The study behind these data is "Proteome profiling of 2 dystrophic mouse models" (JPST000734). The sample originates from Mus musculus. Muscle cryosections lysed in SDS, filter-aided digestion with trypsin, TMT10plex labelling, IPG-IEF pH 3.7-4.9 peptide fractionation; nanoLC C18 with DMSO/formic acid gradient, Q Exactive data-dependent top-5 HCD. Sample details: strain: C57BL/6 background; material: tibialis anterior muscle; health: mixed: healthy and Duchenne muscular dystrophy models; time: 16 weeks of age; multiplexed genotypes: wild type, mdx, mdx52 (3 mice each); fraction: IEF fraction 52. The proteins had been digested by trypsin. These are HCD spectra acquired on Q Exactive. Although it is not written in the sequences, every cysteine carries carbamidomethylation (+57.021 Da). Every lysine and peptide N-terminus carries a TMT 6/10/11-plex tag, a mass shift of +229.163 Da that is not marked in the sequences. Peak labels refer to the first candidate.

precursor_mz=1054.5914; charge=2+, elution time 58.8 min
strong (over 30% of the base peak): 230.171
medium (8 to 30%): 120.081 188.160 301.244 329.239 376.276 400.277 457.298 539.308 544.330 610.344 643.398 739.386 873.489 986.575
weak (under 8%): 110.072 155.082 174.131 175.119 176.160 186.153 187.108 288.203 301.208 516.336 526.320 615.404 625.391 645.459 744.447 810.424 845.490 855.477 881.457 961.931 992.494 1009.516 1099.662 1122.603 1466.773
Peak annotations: 376.276 y1 +K, 539.308 y2 +M(diox), 610.344 y3 +A, 739.386 y4 +E, 810.424 y5 +A, 881.457 y6 +A, 1009.516 y7 +Q, 1122.603 y8 +I, 329.239 b1 +V, 400.277 b2 +A, 457.298 b3 +G, 544.330 b4 +S, 643.398 b5 +V, 744.447 b6 +T, 873.489 b7 +E, 986.575 b8 +L, 1099.662 b9 +I, 992.494 y7-NH3, 526.320 b4-H2O, 625.391 b5-H2O, 855.477 b7-H2O, 301.244 a1, 516.336 a4, 615.404 a5, 845.490 a7, 187.108 internal-SV, 230.171 cleaved tag
Leading candidate: VAGSVTELIQAAEAM(diox)K [highly likely, 90%]
Molecular formula: C85[13C]8H160N20[15N]2O30S
Calculated monoisotopic mass: 2107.1601 Da
Precursor error: +3.9 ppm
Explained intensity: 84%
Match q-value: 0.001
Species: Mus musculus
Neutral mass: 2107.168 Da
Order not fixed by the main ion series: none